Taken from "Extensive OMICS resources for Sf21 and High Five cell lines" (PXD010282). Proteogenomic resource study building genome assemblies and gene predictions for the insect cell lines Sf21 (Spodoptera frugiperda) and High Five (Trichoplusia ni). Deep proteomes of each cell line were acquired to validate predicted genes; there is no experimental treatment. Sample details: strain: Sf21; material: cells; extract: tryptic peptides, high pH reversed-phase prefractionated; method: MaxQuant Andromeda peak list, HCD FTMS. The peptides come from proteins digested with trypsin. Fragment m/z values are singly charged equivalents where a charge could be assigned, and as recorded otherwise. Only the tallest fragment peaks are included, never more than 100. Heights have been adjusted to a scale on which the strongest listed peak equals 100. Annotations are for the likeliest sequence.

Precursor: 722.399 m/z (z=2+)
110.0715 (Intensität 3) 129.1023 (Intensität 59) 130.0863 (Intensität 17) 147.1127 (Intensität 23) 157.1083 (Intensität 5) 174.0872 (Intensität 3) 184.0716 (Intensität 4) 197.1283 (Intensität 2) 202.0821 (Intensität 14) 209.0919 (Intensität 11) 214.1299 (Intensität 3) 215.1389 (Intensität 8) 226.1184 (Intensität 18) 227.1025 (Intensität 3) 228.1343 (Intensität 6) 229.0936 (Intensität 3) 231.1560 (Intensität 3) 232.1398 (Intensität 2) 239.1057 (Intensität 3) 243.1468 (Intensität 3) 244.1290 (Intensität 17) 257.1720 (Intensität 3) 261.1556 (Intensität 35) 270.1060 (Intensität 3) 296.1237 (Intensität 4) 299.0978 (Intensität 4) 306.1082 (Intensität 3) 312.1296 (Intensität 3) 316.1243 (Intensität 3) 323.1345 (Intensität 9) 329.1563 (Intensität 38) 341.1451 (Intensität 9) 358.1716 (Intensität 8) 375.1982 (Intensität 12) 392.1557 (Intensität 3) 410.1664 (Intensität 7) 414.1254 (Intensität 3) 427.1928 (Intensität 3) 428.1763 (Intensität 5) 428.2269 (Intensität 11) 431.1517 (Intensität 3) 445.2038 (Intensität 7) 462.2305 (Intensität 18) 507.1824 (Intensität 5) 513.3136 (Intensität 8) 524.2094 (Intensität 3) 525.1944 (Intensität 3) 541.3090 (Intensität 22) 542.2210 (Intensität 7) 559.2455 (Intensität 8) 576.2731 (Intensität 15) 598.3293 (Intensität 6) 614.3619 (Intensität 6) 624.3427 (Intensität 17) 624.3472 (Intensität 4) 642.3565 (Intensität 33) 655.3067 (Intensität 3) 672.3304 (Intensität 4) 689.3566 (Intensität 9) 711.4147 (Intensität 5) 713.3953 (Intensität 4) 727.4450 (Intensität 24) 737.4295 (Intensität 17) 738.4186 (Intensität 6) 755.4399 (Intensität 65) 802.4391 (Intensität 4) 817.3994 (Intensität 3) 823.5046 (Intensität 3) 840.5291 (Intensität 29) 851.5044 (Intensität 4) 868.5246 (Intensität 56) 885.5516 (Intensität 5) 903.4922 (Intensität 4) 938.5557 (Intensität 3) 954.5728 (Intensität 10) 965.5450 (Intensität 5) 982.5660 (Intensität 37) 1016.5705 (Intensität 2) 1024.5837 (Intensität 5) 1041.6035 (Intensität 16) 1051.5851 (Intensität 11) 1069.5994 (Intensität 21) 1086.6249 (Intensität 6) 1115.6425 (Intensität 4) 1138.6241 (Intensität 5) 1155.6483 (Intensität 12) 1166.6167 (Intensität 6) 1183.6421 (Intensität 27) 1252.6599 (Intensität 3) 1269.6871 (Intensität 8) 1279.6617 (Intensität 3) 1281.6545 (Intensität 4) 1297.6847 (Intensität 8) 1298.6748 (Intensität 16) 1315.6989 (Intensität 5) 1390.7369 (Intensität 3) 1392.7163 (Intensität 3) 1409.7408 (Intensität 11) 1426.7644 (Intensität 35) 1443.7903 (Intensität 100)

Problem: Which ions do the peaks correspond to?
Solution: y_1 (147.11), y_2 (261.16), y_3 (375.20), y_4 (462.23), y_5 (576.27), y_6 (689.36), y_7 (802.44), y_8 (903.49), y_9 (1016.57), y_10 (1115.64), b_2 (214.13), b_3 (329.16), b_4 (428.23), b_5 (541.31), b_6 (642.36), b_7 (755.44), b_8 (868.52), b_9 (982.57), b_10 (1069.60), b_11 (1183.64), b_12 (1297.68), y_1-H2O (129.10), y_1-NH3 (130.09), y_2-H2O (243.15), y_2-NH3 (244.13), y_3-NH3 (358.17), y_4-NH3 (445.20), y_5-NH3 (559.25), y_6-NH3 (672.33), y_12-H2O (1269.69), b_3-NH3 (312.13), b_6-H2O (624.35), b_7-H2O (737.43), b_7-NH3 (738.42), b_8-NH3 (851.50), b_9-NH3 (965.55), b_10-H2O (1051.59), b_11-NH3 (1166.62), a_5 (513.31), a_6 (614.36), a_7 (727.45), a_8 (840.53), a_9 (954.57), a_10 (1041.60), a_11 (1155.65), prec-H2O++ (713.40), prec (1443.79), int(NS-CO) (174.09), int(NS-H2O) (184.07), int(LT-H2O) (197.13), int(NS) (202.08), int(LT) (215.14), int(LN) (228.13), int(NN) (229.09), int(NSN) (316.12)

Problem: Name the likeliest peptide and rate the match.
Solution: RGDVLTLLNSNNK
Confidence in the match: 99%

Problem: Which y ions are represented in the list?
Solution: y1, y2, y3, y4, y5, y6, y7, y8, y9 and y10.